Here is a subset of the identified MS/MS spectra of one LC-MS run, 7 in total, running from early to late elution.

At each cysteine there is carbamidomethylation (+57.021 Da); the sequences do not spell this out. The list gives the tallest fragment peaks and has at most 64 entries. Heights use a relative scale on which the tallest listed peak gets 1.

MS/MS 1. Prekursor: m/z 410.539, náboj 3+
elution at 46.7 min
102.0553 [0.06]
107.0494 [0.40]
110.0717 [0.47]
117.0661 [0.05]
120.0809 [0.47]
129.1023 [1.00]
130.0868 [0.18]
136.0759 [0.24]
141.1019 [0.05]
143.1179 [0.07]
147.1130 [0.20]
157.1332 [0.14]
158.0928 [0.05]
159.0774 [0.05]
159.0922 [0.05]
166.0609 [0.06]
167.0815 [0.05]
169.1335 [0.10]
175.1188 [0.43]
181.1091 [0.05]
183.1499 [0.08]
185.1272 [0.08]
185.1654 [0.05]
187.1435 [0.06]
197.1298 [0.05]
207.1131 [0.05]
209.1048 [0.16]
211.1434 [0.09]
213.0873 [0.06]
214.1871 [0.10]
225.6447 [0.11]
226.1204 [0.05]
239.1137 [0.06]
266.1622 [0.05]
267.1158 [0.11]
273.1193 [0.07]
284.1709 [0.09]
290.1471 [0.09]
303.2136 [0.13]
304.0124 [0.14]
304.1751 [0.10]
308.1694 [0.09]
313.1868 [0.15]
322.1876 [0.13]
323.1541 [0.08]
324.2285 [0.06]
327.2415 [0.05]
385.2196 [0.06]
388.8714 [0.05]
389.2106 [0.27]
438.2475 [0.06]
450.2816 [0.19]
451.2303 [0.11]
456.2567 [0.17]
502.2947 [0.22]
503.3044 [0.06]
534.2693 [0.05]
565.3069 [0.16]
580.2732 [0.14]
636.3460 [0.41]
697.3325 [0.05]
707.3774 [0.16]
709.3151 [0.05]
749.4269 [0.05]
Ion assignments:
175.1188,y1 +R
290.1471,y2 +D
389.2106,y3 +V
502.2947,y4 +L
209.1048,b2 +HA
322.1876,b3 +I
451.2303,b4 +E
226.1204,b4++
580.2732,b5 +E
158.0928,y1-NH3
273.1193,y2-NH3
304.1751,b3-H2O
181.1091,a2
388.8714,precursor-CH4SO+++
102.0553,imm(E)
110.0717,imm(H)
Possible identities:
* HAIEEM(ox)LVDR with an M+1 precursor - firm
Elemental formula: C51H85N15O18S
Bonds covered: 8 of 9
Neutral mass: 1228.595 Da (M+1 peak)

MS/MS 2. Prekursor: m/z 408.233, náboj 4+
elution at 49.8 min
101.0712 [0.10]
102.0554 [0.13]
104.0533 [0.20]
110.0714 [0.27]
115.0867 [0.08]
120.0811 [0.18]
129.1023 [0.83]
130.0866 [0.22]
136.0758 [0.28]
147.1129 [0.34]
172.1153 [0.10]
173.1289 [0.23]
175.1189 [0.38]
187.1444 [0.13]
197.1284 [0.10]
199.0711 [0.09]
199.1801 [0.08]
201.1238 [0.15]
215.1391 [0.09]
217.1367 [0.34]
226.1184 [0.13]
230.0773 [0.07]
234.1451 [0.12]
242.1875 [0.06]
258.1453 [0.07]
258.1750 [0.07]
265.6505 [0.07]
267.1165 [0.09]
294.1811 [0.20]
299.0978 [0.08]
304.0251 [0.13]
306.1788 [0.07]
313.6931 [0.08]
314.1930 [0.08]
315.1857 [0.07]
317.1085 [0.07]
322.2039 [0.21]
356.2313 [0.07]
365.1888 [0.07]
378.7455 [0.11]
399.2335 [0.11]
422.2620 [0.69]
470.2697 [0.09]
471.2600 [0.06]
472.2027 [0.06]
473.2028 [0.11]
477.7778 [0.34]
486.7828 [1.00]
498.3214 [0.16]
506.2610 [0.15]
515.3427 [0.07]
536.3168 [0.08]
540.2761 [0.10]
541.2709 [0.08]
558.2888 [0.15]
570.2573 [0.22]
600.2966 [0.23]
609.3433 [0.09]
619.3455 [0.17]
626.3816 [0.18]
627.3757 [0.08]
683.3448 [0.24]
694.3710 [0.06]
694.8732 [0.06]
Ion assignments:
175.1189,y1 +R
515.3427,y4 +ALR
258.1750,y4++
322.2039,y5++ +Q
215.1391,y5+++
378.7455,y6++ +I
422.2620,y7++ +S
486.7828,y8++ +E
536.3168,y9++ +V
694.3710,y12++ +NDS
242.1875,b2 +LK
356.2313,b3 +N
471.2600,b4 +D
558.2888,b5 +S
314.1930,y2-NH3
498.3214,y4-NH3
626.3816,y5-NH3
313.6931,y5-NH3++
477.7778,y8-H2O++
540.2761,b5-H2O
541.2709,b5-NH3
299.0978,NDS-H2O internal
317.1085,NDS internal
101.0712,imm(Q)
102.0554,imm(E)
694.8732,y12++ isotope
Possible identities:
* LKNDSVESIQALRR with an M+1 precursor - firm
Elemental formula: C68H121N23O23
Bonds covered: 10 of 13
Neutral mass: 1628.903 Da (M+1 peak)

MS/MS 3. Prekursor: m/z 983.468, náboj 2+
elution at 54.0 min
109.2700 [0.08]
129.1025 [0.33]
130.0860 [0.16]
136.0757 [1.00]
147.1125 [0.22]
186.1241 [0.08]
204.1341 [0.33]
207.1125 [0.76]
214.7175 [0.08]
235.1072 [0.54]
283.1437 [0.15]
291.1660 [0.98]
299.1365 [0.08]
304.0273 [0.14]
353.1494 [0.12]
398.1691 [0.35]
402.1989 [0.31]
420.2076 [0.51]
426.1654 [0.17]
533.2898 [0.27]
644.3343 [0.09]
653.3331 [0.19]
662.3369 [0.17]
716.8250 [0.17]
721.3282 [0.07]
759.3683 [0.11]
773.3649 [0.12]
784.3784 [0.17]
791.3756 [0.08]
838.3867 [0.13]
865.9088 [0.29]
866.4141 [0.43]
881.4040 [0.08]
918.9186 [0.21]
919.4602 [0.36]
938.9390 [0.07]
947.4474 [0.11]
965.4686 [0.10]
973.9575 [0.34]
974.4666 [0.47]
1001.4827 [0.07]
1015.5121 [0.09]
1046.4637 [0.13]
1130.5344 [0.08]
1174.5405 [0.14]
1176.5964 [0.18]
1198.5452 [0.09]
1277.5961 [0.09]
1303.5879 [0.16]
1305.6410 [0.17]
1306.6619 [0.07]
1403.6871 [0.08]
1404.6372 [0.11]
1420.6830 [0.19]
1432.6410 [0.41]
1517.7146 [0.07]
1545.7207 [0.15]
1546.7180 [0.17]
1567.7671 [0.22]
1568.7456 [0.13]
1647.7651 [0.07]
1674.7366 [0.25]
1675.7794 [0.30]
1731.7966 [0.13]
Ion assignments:
147.1125,y1 +K
204.1341,y2 +G
291.1660,y3 +S
420.2076,y4 +E
533.2898,y5 +I
662.3369,y6 +E
791.3756,y7 +E
919.4602,y8 +K
1305.6410,y11 +ETR
653.3331,y11++
1420.6830,y12 +D
1567.7671,y13 +F
784.3784,y13++
865.9088,y14++ +Y
947.4474,y15++ +Y
235.1072,b2 +AY
398.1691,b3 +Y
1046.4637,b8
1174.5405,b9 +K
1303.5879,b10 +E
1432.6410,b11 +E
716.8250,b11++
1545.7207,b12 +I
773.3649,b12++
1674.7366,b13 +E
881.4040,b14++ +S
129.1025,y1-H2O
130.0860,y1-NH3
186.1241,y2-H2O
402.1989,y4-H2O
644.3343,y6-H2O
1403.6871,y12-NH3
938.9390,y15-NH3++
207.1125,a2
1404.6372,a11
1517.7146,a12
973.9575,precursor-H2O++
974.4666,precursor-NH3++
426.1654,YFD internal
136.0757,imm(Y)
866.4141,y14++ isotope
1546.7180,b12 isotope
Possible identities:
* AYYFDETRKEEIESGK with an M+1 precursor - firm
Elemental formula: C87H129N21O31
Bonds covered: 13 of 15
Neutral mass: 1964.921 Da (M+1 peak)

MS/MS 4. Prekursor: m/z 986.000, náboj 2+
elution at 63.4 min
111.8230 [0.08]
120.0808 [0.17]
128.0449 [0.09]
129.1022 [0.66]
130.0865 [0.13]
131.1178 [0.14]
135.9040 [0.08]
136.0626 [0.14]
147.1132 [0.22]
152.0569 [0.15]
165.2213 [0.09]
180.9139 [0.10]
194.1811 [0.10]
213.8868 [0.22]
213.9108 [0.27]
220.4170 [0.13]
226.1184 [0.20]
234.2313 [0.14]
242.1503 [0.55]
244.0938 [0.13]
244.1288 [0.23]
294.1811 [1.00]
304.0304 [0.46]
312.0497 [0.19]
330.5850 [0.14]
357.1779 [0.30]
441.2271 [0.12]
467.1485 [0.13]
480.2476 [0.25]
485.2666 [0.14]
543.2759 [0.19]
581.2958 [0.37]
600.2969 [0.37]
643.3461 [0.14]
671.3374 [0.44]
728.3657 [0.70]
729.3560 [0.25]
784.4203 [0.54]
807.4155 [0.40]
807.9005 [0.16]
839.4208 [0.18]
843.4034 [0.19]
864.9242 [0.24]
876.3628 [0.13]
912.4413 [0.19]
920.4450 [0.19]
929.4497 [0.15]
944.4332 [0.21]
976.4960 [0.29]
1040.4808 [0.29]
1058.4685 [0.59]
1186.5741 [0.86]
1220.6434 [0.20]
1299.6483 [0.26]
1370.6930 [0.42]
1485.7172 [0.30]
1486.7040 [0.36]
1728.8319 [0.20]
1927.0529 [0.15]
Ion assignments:
147.1132,y1 +K
294.1811,y2 +F
480.2476,y4 +GE
581.2958,y5 +T
728.3657,y6 +F
843.4034,y7 +D
944.4332,y8 +T
1058.4685,y9 +N
1186.5741,y10 +K
1299.6483,y11 +I
1370.6930,y12 +A
1485.7172,y13 +D
807.4155,y14++ +K
1728.8319,y15 +D
864.9242,y15++
242.1503,b2 +IQ
357.1779,b3 +D
485.2666,b4 +K
600.2969,b5 +D
671.3374,b6 +A
784.4203,b7 +I
912.4413,b16++
129.1022,y1-H2O
130.0865,y1-NH3
1040.4808,y9-H2O
920.4450,y16-NH3++
976.4960,precursor-H2O++
244.0938,QD internal
244.1288,DK internal
120.0808,imm(F)
Possible identities:
* IQDKDAIKNTDFTGEFK with an M+1 precursor - firm
Elemental formula: C87H136N22O30
Bonds covered: 14 of 16
Neutral mass: 1969.985 Da (M+1 peak)

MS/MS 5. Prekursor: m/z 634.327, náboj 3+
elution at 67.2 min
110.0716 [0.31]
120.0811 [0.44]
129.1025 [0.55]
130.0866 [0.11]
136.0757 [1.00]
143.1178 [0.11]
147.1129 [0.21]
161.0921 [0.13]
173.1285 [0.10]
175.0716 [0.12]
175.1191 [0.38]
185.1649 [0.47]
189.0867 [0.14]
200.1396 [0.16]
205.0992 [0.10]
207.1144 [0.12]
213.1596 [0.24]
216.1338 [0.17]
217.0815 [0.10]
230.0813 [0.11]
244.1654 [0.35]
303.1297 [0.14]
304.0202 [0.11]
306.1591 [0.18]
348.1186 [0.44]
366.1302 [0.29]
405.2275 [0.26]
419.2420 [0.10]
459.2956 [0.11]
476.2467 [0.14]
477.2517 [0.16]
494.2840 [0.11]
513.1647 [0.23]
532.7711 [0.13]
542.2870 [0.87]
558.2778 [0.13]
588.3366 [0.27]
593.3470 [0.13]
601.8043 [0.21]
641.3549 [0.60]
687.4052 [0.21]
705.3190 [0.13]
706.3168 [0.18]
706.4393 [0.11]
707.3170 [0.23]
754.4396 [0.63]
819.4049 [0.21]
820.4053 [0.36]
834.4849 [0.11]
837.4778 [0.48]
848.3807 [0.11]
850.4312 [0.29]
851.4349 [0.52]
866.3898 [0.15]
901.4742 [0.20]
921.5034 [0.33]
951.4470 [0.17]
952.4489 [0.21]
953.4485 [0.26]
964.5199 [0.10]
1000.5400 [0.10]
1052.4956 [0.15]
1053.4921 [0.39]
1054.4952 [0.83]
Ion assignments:
147.1129,y1 +K
244.1654,y2 +P
459.2956,y4 +SK
588.3366,y5 +E
687.4052,y6 +V
921.5034,y8 +SF
217.0815,b2 +TD
866.3898,b8
129.1025,y1-H2O
130.0866,y1-NH3
848.3807,b8-H2O
820.4053,b15-NH3++
189.0867,a2
120.0811,imm(F)
Possible identities:
* TDKEAFSSISFVESKPK with an M+1 precursor - firm
Elemental formula: C85H134N20O29
Bonds covered: 8 of 16
Neutral mass: 1899.959 Da (M+1 peak)

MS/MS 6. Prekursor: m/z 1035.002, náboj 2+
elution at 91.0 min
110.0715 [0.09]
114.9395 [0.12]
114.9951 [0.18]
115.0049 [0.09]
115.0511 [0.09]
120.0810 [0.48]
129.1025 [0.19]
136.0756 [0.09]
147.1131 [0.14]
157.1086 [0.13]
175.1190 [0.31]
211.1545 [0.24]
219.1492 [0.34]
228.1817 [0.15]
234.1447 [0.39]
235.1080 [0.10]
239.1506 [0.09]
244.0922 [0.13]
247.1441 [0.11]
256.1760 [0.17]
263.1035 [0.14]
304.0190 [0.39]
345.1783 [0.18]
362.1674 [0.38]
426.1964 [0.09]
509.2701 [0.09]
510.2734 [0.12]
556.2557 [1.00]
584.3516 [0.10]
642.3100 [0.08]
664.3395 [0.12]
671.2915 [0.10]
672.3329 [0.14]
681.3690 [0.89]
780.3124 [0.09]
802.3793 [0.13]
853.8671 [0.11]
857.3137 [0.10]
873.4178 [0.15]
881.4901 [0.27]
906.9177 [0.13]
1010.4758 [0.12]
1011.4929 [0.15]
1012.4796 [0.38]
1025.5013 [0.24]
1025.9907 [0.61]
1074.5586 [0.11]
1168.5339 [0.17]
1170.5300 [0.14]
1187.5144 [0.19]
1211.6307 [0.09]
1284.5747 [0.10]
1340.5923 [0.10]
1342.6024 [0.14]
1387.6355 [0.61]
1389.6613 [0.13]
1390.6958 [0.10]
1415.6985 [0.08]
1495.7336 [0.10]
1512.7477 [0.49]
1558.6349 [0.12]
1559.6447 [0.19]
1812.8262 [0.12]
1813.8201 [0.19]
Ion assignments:
175.1190,y1 +R
556.2557,y4 +YSM
1187.5144,y10
1387.6355,y12 +VT
1812.8262,y17
906.9177,y17++
256.1760,b2 +RV
681.3690,b7
881.4901,b9 +VT
1512.7477,b15
157.1086,y1-H2O
239.1506,b2-NH3
664.3395,b7-NH3
1495.7336,b15-NH3
873.4178,b17-NH3++
228.1817,a2
1025.5013,precursor-H2O++
1025.9907,precursor-NH3++
244.0922,QD internal
426.1964,PGVGD internal
120.0810,imm(F)
136.0756,imm(Y)
1813.8201,y17 isotope
Possible identities:
* RVPGVGDVTPFGSQDYSMR with an M+1 precursor - good
Elemental formula: C89H138N26O29S
Bonds covered: 5 of 18
Neutral mass: 2067.989 Da (M+1 peak)

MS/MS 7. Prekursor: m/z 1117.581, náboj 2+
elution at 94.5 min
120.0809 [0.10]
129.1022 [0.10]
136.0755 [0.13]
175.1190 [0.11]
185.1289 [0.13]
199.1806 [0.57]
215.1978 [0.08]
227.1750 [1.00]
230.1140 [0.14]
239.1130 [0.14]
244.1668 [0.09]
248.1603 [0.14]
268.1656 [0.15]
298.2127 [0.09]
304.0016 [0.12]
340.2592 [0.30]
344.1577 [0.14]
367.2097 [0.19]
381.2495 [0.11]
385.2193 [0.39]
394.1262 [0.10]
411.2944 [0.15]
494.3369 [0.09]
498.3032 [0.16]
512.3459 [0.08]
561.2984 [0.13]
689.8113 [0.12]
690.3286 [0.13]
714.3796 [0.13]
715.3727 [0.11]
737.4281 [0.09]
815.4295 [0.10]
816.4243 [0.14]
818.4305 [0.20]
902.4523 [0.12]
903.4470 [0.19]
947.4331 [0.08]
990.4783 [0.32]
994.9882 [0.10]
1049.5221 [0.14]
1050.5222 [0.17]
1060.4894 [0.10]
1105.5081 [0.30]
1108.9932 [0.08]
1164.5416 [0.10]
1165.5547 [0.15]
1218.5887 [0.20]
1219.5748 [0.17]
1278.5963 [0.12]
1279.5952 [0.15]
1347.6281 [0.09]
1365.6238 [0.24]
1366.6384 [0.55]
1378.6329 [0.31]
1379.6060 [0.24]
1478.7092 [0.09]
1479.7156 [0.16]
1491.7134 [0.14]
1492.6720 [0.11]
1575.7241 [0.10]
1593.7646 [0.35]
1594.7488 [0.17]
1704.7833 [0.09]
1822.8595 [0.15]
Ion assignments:
248.1603,y2 +TK
385.2193,y3 +H
498.3032,y4 +I
714.3796,y6 +SE
815.4295,y7 +T
902.4523,y8 +S
1049.5221,y9 +F
1164.5416,y10 +D
1278.5963,y11 +N
1365.6238,y12 +S
1478.7092,y13 +L
227.1750,b2 +LI
340.2592,b3 +I
411.2944,b4 +A
512.3459,b5 +T
129.1022,y1-H2O
367.2097,y3-H2O
1347.6281,y12-H2O
1575.7241,y14-NH3
994.9882,y18-NH3++
494.3369,b5-H2O
737.4281,b7-NH3
199.1806,a2
185.1289,IA internal
230.1140,TQ internal
239.1130,HT internal
298.2127,IIA internal
344.1577,TQN internal
120.0809,imm(F)
1050.5222,y9 isotope
1165.5547,y10 isotope
1279.5952,y11 isotope
1366.6384,y12 isotope
1479.7156,y13 isotope
Possible identities:
* LIIATQNLSNDFSTSEIHTK with an M+2 precursor - good
* LIIATQN(deam)LSNDFSTSEIHTK with an M+1 precursor - speculative
The 1 Da shift has two readings: isotope or deamidation.
Elemental formula: C97H158N26O34
Bonds covered: 15 of 19
Neutral mass: 2233.147 Da (M+2 peak)

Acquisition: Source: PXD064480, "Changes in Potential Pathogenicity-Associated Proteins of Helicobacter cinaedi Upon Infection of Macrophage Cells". Source organism: Helicobacter cinaedi CCUG 18818 = ATCC BAA-847. Conditions of this sample: strain: ATCC BAA-847. The digest was prepared with trypsin. For these measurements the instrument was Q Exactive HF.